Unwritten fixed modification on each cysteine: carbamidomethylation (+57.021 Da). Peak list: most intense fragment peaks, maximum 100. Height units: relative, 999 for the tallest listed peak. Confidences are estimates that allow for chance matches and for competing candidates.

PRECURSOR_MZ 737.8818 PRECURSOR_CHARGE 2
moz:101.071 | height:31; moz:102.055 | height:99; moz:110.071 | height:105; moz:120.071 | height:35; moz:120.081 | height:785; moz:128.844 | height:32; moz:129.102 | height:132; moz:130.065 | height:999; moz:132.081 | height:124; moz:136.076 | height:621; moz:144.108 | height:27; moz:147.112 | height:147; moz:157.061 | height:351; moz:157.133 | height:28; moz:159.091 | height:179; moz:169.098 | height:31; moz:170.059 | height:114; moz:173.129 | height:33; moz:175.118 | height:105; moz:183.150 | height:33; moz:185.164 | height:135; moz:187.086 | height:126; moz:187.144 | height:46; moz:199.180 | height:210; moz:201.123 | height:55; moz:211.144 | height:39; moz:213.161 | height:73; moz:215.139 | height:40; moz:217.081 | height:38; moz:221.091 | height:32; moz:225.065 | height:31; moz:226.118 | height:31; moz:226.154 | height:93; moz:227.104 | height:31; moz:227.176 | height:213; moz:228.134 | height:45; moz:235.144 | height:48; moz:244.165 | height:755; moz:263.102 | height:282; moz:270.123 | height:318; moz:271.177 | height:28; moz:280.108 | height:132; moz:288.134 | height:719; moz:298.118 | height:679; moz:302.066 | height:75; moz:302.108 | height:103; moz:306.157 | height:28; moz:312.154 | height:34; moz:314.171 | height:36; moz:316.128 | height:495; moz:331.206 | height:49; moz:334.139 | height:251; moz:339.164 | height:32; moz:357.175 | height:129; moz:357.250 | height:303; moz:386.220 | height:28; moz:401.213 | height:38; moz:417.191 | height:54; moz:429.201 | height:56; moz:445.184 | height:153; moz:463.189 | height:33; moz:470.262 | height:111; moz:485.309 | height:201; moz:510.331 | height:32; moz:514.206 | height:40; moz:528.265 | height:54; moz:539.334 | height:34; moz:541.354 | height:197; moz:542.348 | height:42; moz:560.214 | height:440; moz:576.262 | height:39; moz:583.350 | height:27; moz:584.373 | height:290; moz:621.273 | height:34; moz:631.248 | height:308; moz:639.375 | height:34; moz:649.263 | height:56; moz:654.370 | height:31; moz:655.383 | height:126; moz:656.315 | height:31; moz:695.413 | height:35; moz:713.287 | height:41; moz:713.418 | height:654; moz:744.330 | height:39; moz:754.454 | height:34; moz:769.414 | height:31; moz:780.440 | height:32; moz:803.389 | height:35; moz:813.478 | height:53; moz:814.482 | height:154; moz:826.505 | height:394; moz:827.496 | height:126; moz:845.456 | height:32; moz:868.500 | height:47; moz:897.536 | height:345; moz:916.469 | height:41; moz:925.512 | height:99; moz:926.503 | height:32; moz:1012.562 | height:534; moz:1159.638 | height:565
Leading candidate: EWFDAIEVQLPK
P(correct): 99%
Other contenders: n/a
Chemical formula: C70H103N15O20
Error: -0.9 ppm
Explained intensity: 61%
Cleavages seen: 10 of 11
Precursor neutral mass: 1473.749 Da
Order not shown by the fragments: E1-W2
Annotated peaks: 101.071 = Q immonium, 102.055 = a1, 120.081 = F immonium, 129.102 = y1-H2O, 147.112 = y1, 159.091 = W immonium, 183.150 = int LP-CO, 211.144 = int LP, 226.154 = y2-H2O, 228.134 = int VQ, 244.165 = y2, 263.102 = int FD, 288.134 = a2, 298.118 = b2-H2O, 314.171 = int AIE, 316.128 = b2, 334.139 = int FDA, 339.164 = int EVQ-H2O, 357.175 = int EVQ, 357.250 = y3, 429.201 = int DAIE, 445.184 = b3-H2O, 463.189 = b3, 470.262 = int IEVQ, 485.309 = y4, 560.214 = b4-H2O, 584.373 = y5, 631.248 = b5-H2O, 649.263 = b5, 695.413 = y6-H2O, 713.418 = y6, 744.330 = b6-H2O, 826.505 = y7, 897.536 = y8, 1012.562 = y9, 1159.638 = y10

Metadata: The biological material was derived from Arabidopsis thaliana. Conditions of this sample: strain: Columbia-0; genotype: wild type. The proteins had been digested by trypsin. Spectra were acquired by HCD fragmentation; the instrument was Q Exactive HF.